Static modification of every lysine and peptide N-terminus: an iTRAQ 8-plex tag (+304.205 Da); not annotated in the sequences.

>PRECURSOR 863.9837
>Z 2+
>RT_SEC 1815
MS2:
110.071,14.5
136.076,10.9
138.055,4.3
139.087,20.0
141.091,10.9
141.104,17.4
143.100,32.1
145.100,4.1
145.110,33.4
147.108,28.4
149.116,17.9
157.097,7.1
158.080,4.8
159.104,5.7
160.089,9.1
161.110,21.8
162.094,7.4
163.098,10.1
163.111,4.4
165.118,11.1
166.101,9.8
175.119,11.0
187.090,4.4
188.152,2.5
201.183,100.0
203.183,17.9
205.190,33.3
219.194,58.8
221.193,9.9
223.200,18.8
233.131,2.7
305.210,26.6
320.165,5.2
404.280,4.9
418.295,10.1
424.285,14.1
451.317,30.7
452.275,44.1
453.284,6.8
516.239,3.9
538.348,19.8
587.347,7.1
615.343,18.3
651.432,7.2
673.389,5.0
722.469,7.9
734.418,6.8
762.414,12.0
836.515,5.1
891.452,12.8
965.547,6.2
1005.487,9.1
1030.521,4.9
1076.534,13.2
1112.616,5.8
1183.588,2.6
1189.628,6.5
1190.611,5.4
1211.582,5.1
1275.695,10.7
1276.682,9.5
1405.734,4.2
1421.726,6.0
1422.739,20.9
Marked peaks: {"y(1)": 451.317, "y(2)": 538.348, "y(3)": 651.432, "y(4)": 722.469, "y(5)": 836.515, "y(6)": 965.547, "y(7)": 1112.616, "y(8)": 1275.695, "b(1)": 452.275, "b(2)": 615.343, "b(3)": 762.414, "b(4)": 891.452, "b(5)": 1005.487, "b(6)": 1076.534, "b(7)": 1189.628, "a(1)": 424.285, "a(2)": 587.347, "a(3)": 734.418, "Y immonium": 136.076, "whole tag": 305.210}
Proposed peptide: FYFENALSK [0.99]
Precursor mass error: -1.3 ppm; Intensity explained: 30%; Observed mass: 1725.953 Da; Stretches of unproven order: none

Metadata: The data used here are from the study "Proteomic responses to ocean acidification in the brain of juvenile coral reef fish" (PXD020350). Sample: Acanthochromis polyacanthus. Experimental condition: material: whole brain; time: juvenile, 5 weeks old; extract: protein, tryptic peptides, SCX fractionated; mixed channels: control and elevated CO2 (short-term, long-term, inter-generational) for sensitive and tolerant parental phenotypes. The sample was digested using trypsin. What were the spectra measured on? Q Exactive HF.